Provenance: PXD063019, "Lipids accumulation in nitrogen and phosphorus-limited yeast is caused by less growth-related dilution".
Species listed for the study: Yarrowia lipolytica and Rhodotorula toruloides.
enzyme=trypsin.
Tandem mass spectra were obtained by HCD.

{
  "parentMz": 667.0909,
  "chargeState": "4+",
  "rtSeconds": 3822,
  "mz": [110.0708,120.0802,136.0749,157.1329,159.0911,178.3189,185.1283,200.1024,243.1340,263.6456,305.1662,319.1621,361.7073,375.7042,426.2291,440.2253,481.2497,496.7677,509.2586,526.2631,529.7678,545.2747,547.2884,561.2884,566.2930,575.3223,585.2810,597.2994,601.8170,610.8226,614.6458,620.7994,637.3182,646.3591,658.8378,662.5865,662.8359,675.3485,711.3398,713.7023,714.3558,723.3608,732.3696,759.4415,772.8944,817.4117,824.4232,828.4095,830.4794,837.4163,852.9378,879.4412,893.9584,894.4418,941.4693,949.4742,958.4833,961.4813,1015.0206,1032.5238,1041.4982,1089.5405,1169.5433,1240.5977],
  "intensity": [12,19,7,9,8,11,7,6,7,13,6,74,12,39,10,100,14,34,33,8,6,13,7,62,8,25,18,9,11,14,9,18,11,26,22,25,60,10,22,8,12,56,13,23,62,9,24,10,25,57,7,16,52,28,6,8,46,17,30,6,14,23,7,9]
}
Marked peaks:
| m/z | ion |
|---|---|
| 110.0708 | H immonium |
| 136.0749 | Y immonium |
| 243.1340 | int(LE) |
| 319.1621 | b5++ |
| 375.7042 | b6++ |
| 440.2253 | b7++ |
| 481.2497 | y8++ |
| 496.7677 | b8++ |
| 509.2586 | b4+ |
| 526.2631 | y4+ |
| 545.2747 | y10++ |
| 561.2884 | b9++ |
| 597.2994 | y5+ |
| 601.8170 | y11++ |
| 610.8226 | b10++ |
| 614.6458 | b16+++ |
| 637.3182 | b5+ |
| 658.8378 | y12++ |
| 662.5865 | prec-H2O++++ |
| 662.8359 | prec-NH3++++ |
| 675.3485 | b11++ |
| 711.3398 | y6+ |
| 714.3558 | y13-H2O++ |
| 723.3608 | y13++ |
| 732.3696 | b12++ |
| 772.8944 | y14++ |
| 817.4117 | b14++ |
| 824.4232 | y7+ |
| 828.4095 | y15-H2O++ |
| 837.4163 | y15++ |
| 852.9378 | b15++ |
| 879.4412 | b7+ |
| 893.9584 | y16++ |
| 949.4742 | y17-H2O++ |
| 958.4833 | y17++ |
| 961.4813 | y8+ |
| 1015.0206 | y18++ |
| 1032.5238 | y9+ |
| 1089.5405 | y10+ |
Peptide call: RSQHQLELEVENLGAHLNAYTSR
Chance of being right: 0.99
PTMs: none; Precursor mass error: -0.9 ppm; Cleavages seen: 16 of 22; Observed mass: 2664.334 Da
Further peaks fit a co-eluting peptide: AILQHDSEFQAIAPM[Oxidation]LAK (3+, m/z 667.01): b2+ 185.1283, y5+ 575.3223, y6+ 646.3591, y7+ 759.4415, y8+ 830.4794, b9+ 1041.4982, b11+ 1240.5977